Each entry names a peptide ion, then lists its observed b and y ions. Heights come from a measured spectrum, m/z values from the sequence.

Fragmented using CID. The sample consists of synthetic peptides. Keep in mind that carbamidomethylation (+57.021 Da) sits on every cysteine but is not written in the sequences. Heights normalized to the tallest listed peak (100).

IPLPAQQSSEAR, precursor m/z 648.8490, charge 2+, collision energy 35
- 211.144 = 9 b2
- 246.156 = 9 y2
- 324.228 = 10 b3
- 339.164 = 1 y6 2+
- 375.199 = 1 y3
- 403.194 = 1 y7 2+
- 421.281 = 1 b4
- 438.712 = 1 y8 2+
- 462.231 = 3 y4
- 487.239 = 75 y9 2+
- 492.318 = 1 b5
- 543.781 = 34 y10 2+
- 549.263 = 7 y5
- 592.307 = 42 y11 2+
- 620.377 = 4 b6
- 677.321 = 9 y6
- 748.435 = 2 b7
- 805.380 = 9 y7
- 835.467 = 1 b8
- 876.417 = 8 y8
- 922.499 = 1 b9
- 973.470 = 100 y9
- 1051.542 = 10 b10
- 1086.554 = 15 y10
- 1122.579 = 1 b11
- 1183.607 = 2 y11

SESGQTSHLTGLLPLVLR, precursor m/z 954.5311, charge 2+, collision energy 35
- 288.203 = 4 y2
- 304.114 = 1 b3
- 361.135 = 1 b4
- 387.271 = 4 y3
- 464.212 = 1 b9 2+
- 489.194 = 2 b5
- 491.326 = 1 y9 2+
- 500.355 = 3 y4
- 543.247 = 1 b11 2+
- 590.242 = 3 b6
- 597.408 = 100 y5
- 599.789 = 1 b12 2+
- 616.398 = 4 y11 2+
- 677.274 = 2 b7
- 704.857 = 3 b14 2+
- 710.438 = 60 y13 2+
- 710.492 = 60 y6
- 761.399 = 3 b15 2+
- 774.467 = 3 y14 2+
- 802.978 = 16 y15 2+
- 810.933 = 4 b16 2+
- 814.333 = 23 b8
- 823.576 = 15 y7
- 867.475 = 3 b17 2+
- 880.598 = 58 y8
- 927.417 = 62 b9
- 981.646 = 100 y9
- 1028.464 = 27 b10
- 1085.486 = 9 b11
- 1094.730 = 62 y10
- 1198.570 = 39 b12
- 1231.788 = 49 y11
- 1311.654 = 72 b13
- 1318.821 = 34 y12
- 1408.707 = 1 b14
- 1419.868 = 21 y13
- 1521.791 = 4 b15
- 1547.927 = 1 y14
- 1604.948 = 1 y15
- 1620.859 = 7 b16
- 1691.980 = 1 y16
- 1733.943 = 8 b17

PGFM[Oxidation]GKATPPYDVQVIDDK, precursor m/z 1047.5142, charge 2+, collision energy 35
- 302.150 = 1 b3
- 377.167 = 4 y3
- 449.185 = 3 b4
- 452.223 = 1 b9 2+
- 490.251 = 7 y4
- 506.207 = 2 b5
- 582.281 = 1 b11 2+
- 589.319 = 8 y5
- 596.298 = 1 y10 2+
- 634.302 = 15 b6
- 639.795 = 2 b12 2+
- 689.329 = 3 b13 2+
- 695.348 = 1 y12 2+
- 705.339 = 6 b7
- 717.378 = 7 y6
- 753.358 = 4 b14 2+
- 794.914 = 1 y14 2+
- 802.893 = 3 b15 2+
- 806.387 = 49 b8
- 816.446 = 31 y7
- 859.435 = 6 b16 2+
- 896.943 = 5 y16 2+
- 903.439 = 2 b9
- 916.948 = 21 b17 2+
- 931.473 = 6 y8
- 970.477 = 5 y17 2+
- 974.461 = 40 b18 2+
- 998.988 = 6 y18 2+
- 1000.492 = 2 b10
- 1094.536 = 2 y9
- 1163.555 = 4 b11
- 1191.589 = 9 y10
- 1278.582 = 21 b12
- 1288.642 = 100 y11
- 1377.651 = 7 b13
- 1389.690 = 22 y12
- 1460.727 = 19 y13
- 1505.709 = 5 b14
- 1588.822 = 2 y14
- 1604.778 = 6 b15
- 1645.843 = 3 y15
- 1717.862 = 8 b16
- 1832.889 = 6 b17
- 1996.969 = 1 y18

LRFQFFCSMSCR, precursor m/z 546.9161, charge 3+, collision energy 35
- 168.078 = 1 y2 2+
- 175.119 = 11 y1
- 209.134 = 2 b3 2+
- 211.594 = 3 y3 2+
- 270.192 = 8 b2
- 273.163 = 5 b4 2+
- 277.115 = 76 y4 2+
- 320.631 = 9 y5 2+
- 335.150 = 14 y2
- 346.698 = 10 b5 2+
- 400.646 = 29 y6 2+
- 417.261 = 12 b3
- 420.232 = 46 b6 2+
- 422.182 = 65 y3
- 474.180 = 38 y7 2+
- 500.247 = 100 b7 2+
- 543.763 = 1 b8 2+
- 545.319 = 1 b4
- 553.222 = 20 y4
- 611.744 = 8 y9 2+
- 640.254 = 73 y5
- 652.799 = 11 b10 2+
- 685.278 = 20 y10 2+
- 692.388 = 36 b5
- 732.815 = 10 b11 2+
- 763.328 = 11 y11 2+
- 800.285 = 46 y6
- 839.456 = 20 b6
- 947.353 = 13 y7
- 999.487 = 5 b7
- 1086.519 = 2 b8
- 1094.422 = 1 y8
- 1217.559 = 1 b9